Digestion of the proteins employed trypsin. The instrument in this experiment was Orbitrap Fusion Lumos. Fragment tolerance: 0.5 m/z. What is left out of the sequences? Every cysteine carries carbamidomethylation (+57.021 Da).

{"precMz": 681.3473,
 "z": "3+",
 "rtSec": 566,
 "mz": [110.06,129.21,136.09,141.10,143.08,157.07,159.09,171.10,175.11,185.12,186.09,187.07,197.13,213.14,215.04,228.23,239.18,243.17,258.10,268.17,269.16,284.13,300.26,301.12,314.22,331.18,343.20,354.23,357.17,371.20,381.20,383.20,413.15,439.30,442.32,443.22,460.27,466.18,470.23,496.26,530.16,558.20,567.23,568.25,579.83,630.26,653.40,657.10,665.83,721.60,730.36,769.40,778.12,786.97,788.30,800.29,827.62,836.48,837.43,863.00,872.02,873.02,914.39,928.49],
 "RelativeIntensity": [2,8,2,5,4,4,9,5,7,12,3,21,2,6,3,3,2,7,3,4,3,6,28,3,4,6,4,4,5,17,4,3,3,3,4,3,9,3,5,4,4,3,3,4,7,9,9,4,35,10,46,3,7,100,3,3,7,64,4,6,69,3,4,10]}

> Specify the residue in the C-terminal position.
It is arginine (R).

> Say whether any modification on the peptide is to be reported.
Negative.

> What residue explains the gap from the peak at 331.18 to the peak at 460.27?
Peak-to-peak difference 129.09; matches glutamate (E), residue mass 129.04.

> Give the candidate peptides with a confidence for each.
GEIAVLEATVQNNQDERR
Confidence: 0.99

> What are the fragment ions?
- 175.11: y1
- 331.18: y2
- 460.27: y3
- 579.83: y9(2+)
- 630.26: y10(2+)
- 665.83: y11(2+)
- 730.36: y12(2+)
- 786.97: y13(2+)
- 836.48: y14(2+)
- 872.02: y15(2+)
- 928.49: y16(2+)
- 187.07: b2
- 300.26: b3
- 371.20: b4
- 470.23: b5
- 314.22: y2-NH3
- 914.39: y7-NH3
- 721.60: y12-H2O(2+)
- 159.09: a2

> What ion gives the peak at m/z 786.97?
m/z 786.97 = y13(2+); the last 13 residues (LEATVQNNQDERR), charge 2+.